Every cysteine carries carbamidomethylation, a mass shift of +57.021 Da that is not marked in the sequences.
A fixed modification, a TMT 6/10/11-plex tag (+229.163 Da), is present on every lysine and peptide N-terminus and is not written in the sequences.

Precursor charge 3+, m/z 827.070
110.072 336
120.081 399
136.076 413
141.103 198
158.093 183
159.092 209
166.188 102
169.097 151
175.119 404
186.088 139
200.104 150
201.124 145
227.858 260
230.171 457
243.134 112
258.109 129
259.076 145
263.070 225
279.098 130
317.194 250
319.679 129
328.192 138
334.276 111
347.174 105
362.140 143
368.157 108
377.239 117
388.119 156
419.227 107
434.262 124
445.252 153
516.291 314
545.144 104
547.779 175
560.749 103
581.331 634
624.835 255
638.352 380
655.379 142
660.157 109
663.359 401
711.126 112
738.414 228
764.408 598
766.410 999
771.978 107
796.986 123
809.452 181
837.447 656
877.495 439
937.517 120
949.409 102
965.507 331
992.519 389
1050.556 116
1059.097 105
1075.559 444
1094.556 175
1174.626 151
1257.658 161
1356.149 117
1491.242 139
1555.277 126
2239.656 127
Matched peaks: y1+ (175.12), y3+ (317.19), y4+ (445.25), y5+ (516.29), y6+ (663.36), y7+ (764.41), y8+ (877.50), y9+ (992.52), b1+ (377.24), b2+ (434.26), b3+ (581.33), b4+ (638.35), b5+ (766.41), b6+ (837.45), b7+ (965.51), b8+ (1094.56), y1-NH3+ (158.09), y10-CH4SO+ (1075.56), y11-CH4SO+ (1174.63), a5+ (738.41), a6+ (809.45), a7+ (937.52), int GQ (186.09), int QA (200.10), int QE (258.11), int M(+15.99)D (263.07), int FAQ (347.17), int VM(+15.99)D (362.14), F immonium (120.08), intact tag (230.17)
Putative IDs:
1. FGFGQAQEM(+15.99)VM(+15.99)DLTFAQAAR (prob. 0.99)
Molecular formula: C106[13C]4H168N27[15N]O33S2
Calculated mass: 2478.1875 Da
Matched intensity: 65%

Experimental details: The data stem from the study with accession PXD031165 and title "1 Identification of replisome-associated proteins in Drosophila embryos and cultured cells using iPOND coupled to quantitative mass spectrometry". Sample source (organism): Drosophila melanogaster. Experimental condition: extract: iPOND streptavidin pull-down of EdU-labelled nascent chromatin; multiplexed conditions: EdU pulse and thymidine chase replicates. The proteins underwent trypsin digestion. Fragmentation: HCD.